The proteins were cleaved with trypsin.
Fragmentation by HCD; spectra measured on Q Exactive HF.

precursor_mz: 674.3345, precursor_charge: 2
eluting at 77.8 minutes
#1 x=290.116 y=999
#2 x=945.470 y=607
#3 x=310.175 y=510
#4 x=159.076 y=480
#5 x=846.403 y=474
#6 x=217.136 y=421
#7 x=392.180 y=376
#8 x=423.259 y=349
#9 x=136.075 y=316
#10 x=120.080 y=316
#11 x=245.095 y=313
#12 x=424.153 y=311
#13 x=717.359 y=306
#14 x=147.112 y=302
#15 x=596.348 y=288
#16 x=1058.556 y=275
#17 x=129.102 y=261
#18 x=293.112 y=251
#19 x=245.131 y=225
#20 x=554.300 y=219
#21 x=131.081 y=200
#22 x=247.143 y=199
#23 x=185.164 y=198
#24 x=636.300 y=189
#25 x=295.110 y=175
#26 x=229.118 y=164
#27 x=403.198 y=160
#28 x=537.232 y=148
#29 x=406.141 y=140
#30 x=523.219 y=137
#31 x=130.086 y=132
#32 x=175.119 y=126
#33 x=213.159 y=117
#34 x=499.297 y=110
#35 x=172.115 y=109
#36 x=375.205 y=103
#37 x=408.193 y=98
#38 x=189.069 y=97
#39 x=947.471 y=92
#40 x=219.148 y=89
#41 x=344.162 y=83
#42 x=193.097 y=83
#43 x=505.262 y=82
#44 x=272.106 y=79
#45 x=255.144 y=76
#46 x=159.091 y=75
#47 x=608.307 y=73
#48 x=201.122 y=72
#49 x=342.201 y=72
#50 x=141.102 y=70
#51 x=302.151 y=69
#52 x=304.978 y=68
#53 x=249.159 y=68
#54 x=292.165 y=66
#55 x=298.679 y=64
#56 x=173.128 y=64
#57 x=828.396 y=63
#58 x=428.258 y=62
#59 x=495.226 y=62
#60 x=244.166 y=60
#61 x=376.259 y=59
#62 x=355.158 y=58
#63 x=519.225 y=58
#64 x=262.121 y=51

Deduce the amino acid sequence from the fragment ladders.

The precursor ion at m/z 674.3345 carries charge 2+, so its neutral mass is 1346.654 Da.

Reading the y ions from the C-terminus, with water plus a proton (19.018) as the start:
y1 147.112: +128.094 = K
y2 310.175: +163.063 = Y
y3 423.259: +113.084 = L/I
y4 554.300: +131.041 = M
y5 717.359: +163.059 = Y
y6 846.403: +129.044 = E
y7 945.470: +99.067 = V
y8 1058.556: +113.086 = L/I
Interval from the last y ion to the full peptide (MH+): 289.11 = a gap, not read here

b ladder, starting at 1.007 for a proton, read from the N-terminus:
b2 159.076: +158.069 = a gap that may be A + S, or G + T (this step gives no order)
b3 290.116: +131.040 = M
b4 403.198: +113.082 = L/I

Sequence with mass gaps: <gap 158.069>MLVEYMLYK. I and L are not distinguished.

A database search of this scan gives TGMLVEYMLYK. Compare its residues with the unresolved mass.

- TG: calculated 158.069, observed 158.069
Peptide mass: 1346.661 Da (calculated).

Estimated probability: 0.99
Peak annotations: 129.102 -> y1-H2O, 130.086 -> y1-NH3, 131.081 -> a2, 136.075 -> imm(Y), 147.112 -> y1, 159.076 -> b2, 185.164 -> LV-CO internal, 189.069 -> GM internal, 201.122 -> VE-CO internal, 213.159 -> LV internal, 217.136 -> ML-CO internal, 229.118 -> VE internal, 245.131 -> ML internal, 262.121 -> a3, 272.106 -> b3-H2O, 290.116 -> b3, 292.165 -> y2-H2O, 293.112 -> EY internal, 295.110 -> YM internal, 302.151 -> GML internal, 310.175 -> y2, 342.201 -> LVE internal, 375.205 -> a4, 392.180 -> VEY internal, 403.198 -> b4, 406.141 -> EYM-H2O internal, 408.193 -> YML internal, 423.259 -> y3, 424.153 -> EYM internal, 505.262 -> LVEY internal, 523.219 -> VEYM internal, 537.232 -> EYML internal, 554.300 -> y4, 717.359 -> y5, 828.396 -> y6-H2O, 846.403 -> y6, 945.470 -> y7, 1058.556 -> y8